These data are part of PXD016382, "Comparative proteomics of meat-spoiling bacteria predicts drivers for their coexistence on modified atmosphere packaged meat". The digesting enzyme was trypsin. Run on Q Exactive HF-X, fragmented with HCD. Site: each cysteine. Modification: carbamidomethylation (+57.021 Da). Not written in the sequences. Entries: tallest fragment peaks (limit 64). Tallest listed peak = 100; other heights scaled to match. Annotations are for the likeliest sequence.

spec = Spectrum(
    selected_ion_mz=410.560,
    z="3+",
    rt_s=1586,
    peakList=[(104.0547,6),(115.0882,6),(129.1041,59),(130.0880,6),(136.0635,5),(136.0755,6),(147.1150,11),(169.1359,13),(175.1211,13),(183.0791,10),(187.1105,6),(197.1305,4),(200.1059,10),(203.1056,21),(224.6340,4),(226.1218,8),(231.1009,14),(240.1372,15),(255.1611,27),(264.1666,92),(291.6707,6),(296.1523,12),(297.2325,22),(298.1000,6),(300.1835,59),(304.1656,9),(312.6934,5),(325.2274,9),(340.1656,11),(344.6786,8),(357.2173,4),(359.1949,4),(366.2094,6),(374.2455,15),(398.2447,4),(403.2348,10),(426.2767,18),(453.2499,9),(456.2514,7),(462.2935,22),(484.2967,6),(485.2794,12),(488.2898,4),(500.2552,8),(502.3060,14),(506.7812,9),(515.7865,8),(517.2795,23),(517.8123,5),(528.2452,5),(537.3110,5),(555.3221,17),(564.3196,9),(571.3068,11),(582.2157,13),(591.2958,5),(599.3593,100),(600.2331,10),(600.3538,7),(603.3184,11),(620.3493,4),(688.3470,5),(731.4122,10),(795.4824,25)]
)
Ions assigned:
175.1211: y1
488.2898: y4
603.3184: y5
731.4122: y6
366.2094: y6 2+
515.7865: y9 2+
200.1059: b2
506.7812: y9-H2O 2+
571.3068: y10-NH3 2+
183.0791: b2-NH3
Putative IDs:
1. AQEAVKDEAIR (prob. 80%)
Observed mass: 1228.658 Da